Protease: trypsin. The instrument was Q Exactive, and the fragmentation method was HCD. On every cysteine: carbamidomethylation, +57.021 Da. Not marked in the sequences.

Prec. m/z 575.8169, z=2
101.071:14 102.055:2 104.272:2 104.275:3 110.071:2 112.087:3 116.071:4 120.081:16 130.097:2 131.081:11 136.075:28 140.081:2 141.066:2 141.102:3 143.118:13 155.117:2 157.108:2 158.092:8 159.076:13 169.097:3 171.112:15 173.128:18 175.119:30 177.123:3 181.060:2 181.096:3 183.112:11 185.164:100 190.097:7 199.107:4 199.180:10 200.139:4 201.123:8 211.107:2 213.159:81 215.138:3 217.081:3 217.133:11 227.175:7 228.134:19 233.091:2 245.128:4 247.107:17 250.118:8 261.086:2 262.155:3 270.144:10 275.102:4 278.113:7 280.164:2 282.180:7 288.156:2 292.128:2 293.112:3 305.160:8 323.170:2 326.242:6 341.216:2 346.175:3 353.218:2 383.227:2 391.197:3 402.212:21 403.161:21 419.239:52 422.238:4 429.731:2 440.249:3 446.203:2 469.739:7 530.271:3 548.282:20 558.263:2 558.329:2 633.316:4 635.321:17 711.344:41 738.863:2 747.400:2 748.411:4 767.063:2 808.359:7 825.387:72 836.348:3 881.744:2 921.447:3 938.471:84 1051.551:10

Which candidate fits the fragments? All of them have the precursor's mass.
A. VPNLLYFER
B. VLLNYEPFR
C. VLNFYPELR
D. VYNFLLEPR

Answer: B

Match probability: 99%
Ion assignments: 102.055 (imm E) | 112.087 (imm R-NH3) | 120.081 (imm F) | 136.075 (imm Y) | 157.108 (y1-H2O) | 158.092 (y1-NH3) | 175.119 (y1) | 185.164 (a2) | 199.180 (internal LL-CO) | 200.139 (internal LN-CO) | 213.159 (b2) | 217.133 (internal PF-CO) | 227.175 (internal LL) | 228.134 (internal LN) | 245.128 (internal PF) | 250.118 (internal NY-CO) | 275.102 (internal YE-H2O) | 278.113 (internal NY) | 293.112 (internal YE) | 305.160 (y2-NH3) | 326.242 (b3) | 341.216 (internal LLN) | 391.197 (internal LNY) | 402.212 (y3-NH3) | 419.239 (y3) | 469.739 (y7^2+) | 530.271 (y4-H2O) | 548.282 (y4) | 711.344 (y5) | 808.359 (y6-NH3) | 825.387 (y6) | 921.447 (y7-NH3) | 938.471 (y7) | 1051.551 (y8)